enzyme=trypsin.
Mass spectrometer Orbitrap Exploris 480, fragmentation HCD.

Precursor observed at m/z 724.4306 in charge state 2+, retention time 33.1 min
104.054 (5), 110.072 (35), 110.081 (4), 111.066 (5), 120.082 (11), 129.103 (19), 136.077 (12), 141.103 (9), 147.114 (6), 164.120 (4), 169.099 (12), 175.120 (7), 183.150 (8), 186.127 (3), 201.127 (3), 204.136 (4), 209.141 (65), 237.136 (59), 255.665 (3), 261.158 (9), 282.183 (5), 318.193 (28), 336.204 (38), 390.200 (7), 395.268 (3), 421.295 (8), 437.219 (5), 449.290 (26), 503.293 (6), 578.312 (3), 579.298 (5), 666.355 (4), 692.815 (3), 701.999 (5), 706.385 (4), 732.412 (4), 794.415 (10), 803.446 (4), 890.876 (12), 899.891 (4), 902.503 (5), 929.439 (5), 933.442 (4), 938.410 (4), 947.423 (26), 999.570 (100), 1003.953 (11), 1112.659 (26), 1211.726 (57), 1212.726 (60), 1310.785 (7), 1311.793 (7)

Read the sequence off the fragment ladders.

The precursor sits at m/z 724.4306 with charge 2+, so the neutral mass is 1446.847 Da.

y series | from C-terminus | start H2O + H+ (19.018):
y1 175.120: +156.102 = R
y ion 732.412: +557.292 = an unassigned stretch
y ion 803.446: +71.034 = A
y ion 902.503: +99.057 = V
y ion 999.570: +97.067 = P
y ion 1112.659: +113.089 = L/I
y ion 1211.726: +99.067 = V
y ion 1310.785: +99.059 = V
Between the last y ion and the whole peptide (MH+): 137.07 = H

b ladder as read from the N-terminus, with a proton (1.007) as the base:
b2 237.136: +236.129 = possibly H + V (order not shown)
b3 336.204: +99.068 = V
b4 449.290: +113.086 = L/I

That gives HVVLPVA[557.292]R; these steps do not settle the rest. Each L may be isoleucine.

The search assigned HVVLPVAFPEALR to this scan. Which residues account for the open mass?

FPEAL accounts for the 557.292 gap (calc. 557.285).
The peptide's calculated mass is 1446.835 Da.

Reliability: very strong
Labelled peaks:
175.120: y(1)+
732.412: y(6)+
803.446: y(7)+
902.503: y(8)+
999.570: y(9)+
1112.659: y(10)+
1211.726: y(11)+
1310.785: y(12)+
237.136: b(2)+
336.204: b(3)+
449.290: b(4)+
318.193: b(3)-H2O+
209.141: a(2)+
421.295: a(4)+
110.072: imm H
120.082: imm F
1212.726: y(11)+ isotope
1311.793: y(12)+ isotope